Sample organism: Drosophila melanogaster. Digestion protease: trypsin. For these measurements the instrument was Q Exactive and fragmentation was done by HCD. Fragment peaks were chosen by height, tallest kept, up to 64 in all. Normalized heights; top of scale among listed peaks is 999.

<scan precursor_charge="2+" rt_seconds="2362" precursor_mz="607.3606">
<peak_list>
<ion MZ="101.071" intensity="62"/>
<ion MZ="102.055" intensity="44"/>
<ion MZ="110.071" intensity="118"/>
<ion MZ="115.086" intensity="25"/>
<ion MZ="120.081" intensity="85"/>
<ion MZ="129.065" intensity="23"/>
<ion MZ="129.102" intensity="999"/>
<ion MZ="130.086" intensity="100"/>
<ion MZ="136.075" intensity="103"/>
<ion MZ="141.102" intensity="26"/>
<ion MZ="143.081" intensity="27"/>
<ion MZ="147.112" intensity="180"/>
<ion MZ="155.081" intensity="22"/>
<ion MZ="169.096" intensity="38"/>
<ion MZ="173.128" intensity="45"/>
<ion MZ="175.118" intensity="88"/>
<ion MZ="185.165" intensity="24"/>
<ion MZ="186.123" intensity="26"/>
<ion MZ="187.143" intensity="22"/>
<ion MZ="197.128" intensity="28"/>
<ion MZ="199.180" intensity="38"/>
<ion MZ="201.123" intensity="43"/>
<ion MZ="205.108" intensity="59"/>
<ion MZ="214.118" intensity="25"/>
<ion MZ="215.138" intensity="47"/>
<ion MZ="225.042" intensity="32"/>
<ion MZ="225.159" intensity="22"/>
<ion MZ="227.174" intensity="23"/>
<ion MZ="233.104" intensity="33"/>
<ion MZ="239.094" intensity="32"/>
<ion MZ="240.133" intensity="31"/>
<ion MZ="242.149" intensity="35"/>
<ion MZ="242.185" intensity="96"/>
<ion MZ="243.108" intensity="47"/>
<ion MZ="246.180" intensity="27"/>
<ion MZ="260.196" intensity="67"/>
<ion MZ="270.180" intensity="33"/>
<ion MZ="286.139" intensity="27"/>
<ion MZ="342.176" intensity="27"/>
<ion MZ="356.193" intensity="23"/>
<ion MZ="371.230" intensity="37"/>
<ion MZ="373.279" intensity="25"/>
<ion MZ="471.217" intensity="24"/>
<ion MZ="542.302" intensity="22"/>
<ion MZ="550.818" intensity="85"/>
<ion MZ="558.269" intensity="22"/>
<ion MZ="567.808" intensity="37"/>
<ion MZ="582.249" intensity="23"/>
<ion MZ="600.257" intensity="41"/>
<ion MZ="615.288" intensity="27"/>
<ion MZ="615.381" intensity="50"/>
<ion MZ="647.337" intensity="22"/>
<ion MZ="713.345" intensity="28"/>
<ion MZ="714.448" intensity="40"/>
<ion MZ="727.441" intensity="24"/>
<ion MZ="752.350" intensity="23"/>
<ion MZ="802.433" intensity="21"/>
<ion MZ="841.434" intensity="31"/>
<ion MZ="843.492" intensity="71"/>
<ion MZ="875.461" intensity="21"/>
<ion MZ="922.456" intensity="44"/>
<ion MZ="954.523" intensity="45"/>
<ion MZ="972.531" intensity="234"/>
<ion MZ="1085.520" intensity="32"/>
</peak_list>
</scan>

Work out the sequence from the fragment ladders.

For precursor m/z 607.3606 and charge 2+: neutral mass 1212.707 Da.

Stepping through the y ions from the C-terminus, beginning from water plus a proton (19.018):
y1 147.112: +128.094 = K
y2 260.196: +113.084 = L/I
y3 373.279: +113.083 = L/I
y5 615.381: +242.102 = possibly N + Q (order not shown)
y6 714.448: +99.067 = V
y7 843.492: +129.044 = E
y8 972.531: +129.039 = E
Beyond the last y ion, up to the whole peptide (MH+): 241.18 = possibly K + L/I (order not shown)

b-ion ladder, read starting at the N-terminus, from a single proton (1.007):
b2 242.185: +241.178 = possibly K + L/I (order not shown)
b3 371.230: +129.045 = E
b ion 841.434: +470.204 = a gap that this step does not resolve
b ion 954.523: +113.089 = L/I
From the last b ion to the whole peptide (MH+ - H2O): 241.18 = possibly K + L/I (order not shown)

Putting the steps together: <241.178>EEV<242.102>LLK. This is not a full sequence. L is written for L/I.

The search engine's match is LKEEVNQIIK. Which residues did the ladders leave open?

Gap 241.178 -> LK (241.179)
Gap 242.102 -> NQ (242.102)
Peptide mass: 1212.708 Da (calculated).

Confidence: 0.99
Fragment ions: 147.112 is y1 +K | 260.196 is y2 +I | 373.279 is y3 +I | 615.381 is y5 +NQ | 714.448 is y6 +V | 843.492 is y7 +E | 972.531 is y8 +E | 550.818 is y9++ +K | 242.185 is b2 +LK | 371.230 is b3 +E | 841.434 is b7 | 954.523 is b8 +I | 129.102 is y1-H2O | 130.086 is y1-NH3 | 542.302 is y9-NH3++ | 225.159 is b2-NH3 | 342.176 is VNQ internal | 356.193 is NQI internal | 471.217 is EVNQ internal | 101.071 is imm(Q) | 102.055 is imm(E)